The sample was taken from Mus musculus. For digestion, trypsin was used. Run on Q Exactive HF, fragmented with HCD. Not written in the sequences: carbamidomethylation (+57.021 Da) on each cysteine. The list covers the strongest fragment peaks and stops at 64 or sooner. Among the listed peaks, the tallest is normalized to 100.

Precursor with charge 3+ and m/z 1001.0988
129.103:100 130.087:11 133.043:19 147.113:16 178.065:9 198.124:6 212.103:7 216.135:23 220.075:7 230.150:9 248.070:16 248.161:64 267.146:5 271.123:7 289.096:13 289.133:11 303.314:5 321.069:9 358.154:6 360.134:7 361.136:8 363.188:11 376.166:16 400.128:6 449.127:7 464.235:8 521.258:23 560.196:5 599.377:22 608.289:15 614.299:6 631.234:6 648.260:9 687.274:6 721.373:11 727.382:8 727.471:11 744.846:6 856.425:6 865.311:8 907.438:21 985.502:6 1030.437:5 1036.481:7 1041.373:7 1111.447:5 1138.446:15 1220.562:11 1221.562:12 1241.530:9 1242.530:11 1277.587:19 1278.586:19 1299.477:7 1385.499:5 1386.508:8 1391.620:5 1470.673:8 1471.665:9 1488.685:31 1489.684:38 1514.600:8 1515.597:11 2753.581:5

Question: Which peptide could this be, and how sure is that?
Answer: KCCQAGCSSVCSKPNGPSEGELSGTDTK (99%)

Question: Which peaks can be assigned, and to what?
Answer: 129.103 y(1)-H2O; 130.087 y(1)-NH3; 133.043 C(cam) immonium; 147.113 y(1); 198.124 internal-SK-H2O; 212.103 internal-PN; 216.135 internal-SK; 220.075 internal-CS-CO; 230.150 y(2)-H2O; 248.070 internal-CS; 248.161 y(2); 271.123 b(2)-H2O; 289.096 internal-CQ; 289.133 b(2); 321.069 internal-CC; 358.154 internal-CSK-H2O; 360.134 internal-CQA; 361.136 internal-SGTD; 363.188 y(3); 376.166 internal-CSK; 449.127 internal-CCQ; 464.235 y(4); 521.258 y(5); 560.196 b(4)-NH3; 608.289 y(6); 631.234 b(5)-NH3; 648.260 b(5); 687.274 b(6)-H2O; 721.373 y(7); 744.846 y(15)(2+); 865.311 b(7); 907.438 y(9); 1036.481 y(10); 1138.446 b(10); 1220.562 y(12); 1221.562 y(12)+i; 1277.587 y(13); 1278.586 y(13)+i; 1385.499 b(12); 1386.508 b(12)+i; 1391.620 y(14); 1470.673 y(15)-H2O; 1471.665 y(15)-NH3; 1488.685 y(15); 1489.684 y(15)+i